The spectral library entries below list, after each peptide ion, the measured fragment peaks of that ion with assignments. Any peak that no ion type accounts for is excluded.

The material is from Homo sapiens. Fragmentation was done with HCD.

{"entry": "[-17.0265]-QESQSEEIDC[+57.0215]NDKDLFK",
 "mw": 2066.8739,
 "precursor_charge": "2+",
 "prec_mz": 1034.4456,
 "MZ": [120.081,129.102,130.086,147.113,198.087,199.071,216.098,217.081,241.082,259.091,276.170,285.118,294.181,300.119,303.131,310.103,327.129,328.113,345.140,346.123,390.106,407.265,428.178,438.162,456.172,474.184,504.279,505.135,515.210,520.247,522.292,525.194,526.182,543.205,577.761,634.308,650.387,654.236,672.247,689.818,698.825,754.335,763.345,765.414,783.279,784.264,801.289,806.861,861.885,870.888,879.461,914.399,1022.468,1025.440,1039.488,1136.505,1137.492,1154.515,1267.600,1378.636,1379.617,1396.640,1507.666,1525.684,1594.712,1612.715,1643.617,1661.626,1774.706],
 "i": [28,33,31,60,37,9,60,11,23,8,8,6,62,6,6,10,28,34,31,29,4,34,12,38,74,5,4,5,6,5,31,38,11,55,4,8,36,32,15,4,11,5,11,12,15,7,25,30,5,7,14,19,7,21,50,8,12,100,53,11,10,41,7,19,4,26,4,24,12],
 "ion": ["imm F","y1-18","y1-17","y1","int(SQ-18)","int(ES-18)","int(SQ)","int(ES)","b2","int(EE)","y2-18","int(SQS-18)","y2","a3","int(SQS)","b3-18","int(ESQ-18)","b3","int(ESQ)","int(SEE)","int(DC[+57.0215]N)","y3","a4","b4-18","b4","int(QSEE)","y4-18","int(DC[+57.0215]ND)","a5","y8^2","y4","b5-18","b5-17","b5","y9^2","y10^2","y5","b6-18","b6","y11-18^2","y11^2","y12-18^2","y12^2","y6","b7-18","b7-17","b7","y13^2","y14-18^2","y14^2","y7","y15^2","y8-17","parent-18^2","y8","y9-18","y9-17","y9","y10","y11-18","y11-17","y11","y12-18","y12","y13-18","y13","b14-18","b14","b15"]}
Probability correct: 99%

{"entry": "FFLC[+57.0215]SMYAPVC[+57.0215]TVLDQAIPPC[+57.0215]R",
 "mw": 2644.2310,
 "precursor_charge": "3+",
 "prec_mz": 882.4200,
 "MZ": [120.081,133.042,136.075,169.098,169.133,175.119,197.127,201.122,229.116,244.092,265.130,267.147,295.144,315.129,361.153,408.228,428.210,432.201,458.203,512.227,529.253,557.272,642.340,713.377,841.430,949.403,956.457,1020.422,1069.546],
 "i": [8,5,2,1,2,7,2,1,2,2,5,5,9,3,2,2,2,5,2,6,100,2,12,7,5,2,8,8,6],
 "ion": ["imm F","imm C(cam)","imm Y","int(AP)","int(PV-28)","y1","int(PV)","int(TV)","int(LD)","int(DQ)","y4^2","a2","b2","int(DQA)","int(LC[+57.0215]S)","b3","int(LDQA)","y3","int(PVC[+57.0215]T)","y4-17","y4","int(PVC[+57.0215]TV)","y5","y6","y7","b7","y8","b8","y9"]}
Probability correct: 99%

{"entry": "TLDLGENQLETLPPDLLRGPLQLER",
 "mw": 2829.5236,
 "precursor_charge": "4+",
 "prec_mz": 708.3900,
 "MZ": [175.119,183.149,187.144,201.123,211.145,213.086,215.139,229.118,243.108,243.132,286.138,330.165,415.255,443.249,500.271,501.959,502.293,597.869,611.301,629.315,655.382,703.909,743.925,752.434,808.975,812.464,853.402,859.501,871.407,915.010,924.022,971.565,980.560,1196.574],
 "i": [9,2,32,5,1,2,14,2,4,2,1,10,1,2,1,15,18,13,1,2,4,15,11,100,9,1,1,22,8,6,16,1,6,5],
 "ion": ["y1","int(LP-28)","a2","int(LD-28)","int(LP)","int(PD)","b2","int(LD)","int(NQ)","int(LE)","int(DLG)","b3","a4","b4","b5","y13^3","y13^3 13C","y10^2","b6-18","b6","y11^2","y12^2","y13-17^2","y13^2","y14^2","y7","b8-18","y15^2","b8","y16-18^2","y16^2","y17-18^2","y17^2","b11-18"]}
Probability correct: 99%

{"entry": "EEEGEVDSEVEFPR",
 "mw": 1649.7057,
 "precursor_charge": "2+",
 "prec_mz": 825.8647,
 "MZ": [120.081,175.120,187.073,211.107,229.120,231.098,241.083,255.147,259.093,272.172,298.104,316.116,370.128,419.241,548.282,647.351,776.389,863.432,978.448,1077.520,1263.587],
 "i": [10,16,51,8,7,17,90,12,17,59,50,17,11,71,45,55,20,83,100,72,19],
 "ion": ["imm F","y1","int(EG)","int(EV-18)","int(EV)","a2","b2-18","y2-17","b2","y2","int(EEG-18)","int(EEG)","b3-18","y3","y4","y5","y6","y7","y8","y9","y11"]}
Probability correct: 99%

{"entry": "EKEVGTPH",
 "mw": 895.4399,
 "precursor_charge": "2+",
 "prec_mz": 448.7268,
 "MZ": [102.055,110.071,156.077,201.123,229.116,235.119,240.134,241.120,253.129,258.145,286.139,336.167,354.179,369.176,375.691,384.206,387.187,393.187,411.198,439.720,468.244,492.259,510.267,525.264,621.297,626.316,639.309,644.327],
 "i": [5,13,35,2,2,22,50,3,100,7,8,2,4,26,3,16,20,17,27,18,7,5,28,2,19,5,30,3],
 "ion": ["a1","imm H","y1","int(EV-28)","int(EV)","b4-17^2","b2-18","b2-17","y2","b2","int(EVG)","y3-18","y3","b3-18","y7-17^2","y7^2","b3","y4-18","y4","parent-18^2","b4-18","y5-18","y5","b5-18","y6-18","b6-18","y6","b6"]}
Probability correct: 90%

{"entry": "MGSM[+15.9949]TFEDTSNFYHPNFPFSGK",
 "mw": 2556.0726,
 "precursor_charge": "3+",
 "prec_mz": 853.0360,
 "MZ": [104.054,110.072,120.082,129.103,130.087,136.077,147.114,161.075,171.077,186.125,189.070,189.087,204.136,212.104,217.066,221.130,231.081,231.114,235.076,249.092,249.125,258.093,274.087,276.103,291.168,292.098,301.132,318.114,332.163,336.124,359.174,392.148,393.147,405.128,423.139,438.238,447.231,506.177,506.756,515.762,524.186,535.291,597.293,653.245,670.827,682.360,727.851,771.367,796.402,821.892,847.034,847.368,870.397,870.900,879.406,893.457,934.921,943.927,1008.458,1008.953,1012.509,1017.461,1030.520,1058.983,1067.986,1193.580,1213.540,1340.650,1454.703,1541.728],
 "i": [24,36,28,17,7,17,12,5,4,5,17,4,23,4,4,9,4,3,12,8,8,14,4,19,26,6,4,7,4,6,3,3,5,17,10,6,4,10,3,9,4,48,4,6,3,11,5,10,7,18,4,7,4,4,25,100,10,38,4,5,8,38,22,8,30,16,4,6,4,5],
 "ion": ["imm M","imm H","imm F","y1-18","y1-17","imm Y","y1","a2","int(TS-18)","y2-18","b2","int(TS)","y2","int(PN)","int(SM[+15.9949]-18)","int(TF-28)","int(M[+15.9949]T-18)","int(TF-18)","int(SM[+15.9949])","int(M[+15.9949]T)","int(TF)","b3-18","int(GSM[+15.9949]-18)","b3","y3","int(GSM[+15.9949])","int(YH)","int(SM[+15.9949]T-18)","int(PFS)","int(SM[+15.9949]T)","int(PNF)","int(FED)","int(GSM[+15.9949]T)","b4-18","b4","y4","y8^2","b5-18","y9-18^2","y9^2","b5","y5","y10^2","b6-18","y11^2","y6","y12^2","y13^2","y7","y14^2","parent-18^3","parent-17^3","y15-18^2","y15-18^2 13C","y15^2","y8","y16-18^2","y16^2","y17-18^2","y17-17^2","y9-18","y17^2","y9","y18-18^2","y18^2","y10","y21^2","y11","y12","y13"]}
Probability correct: 98%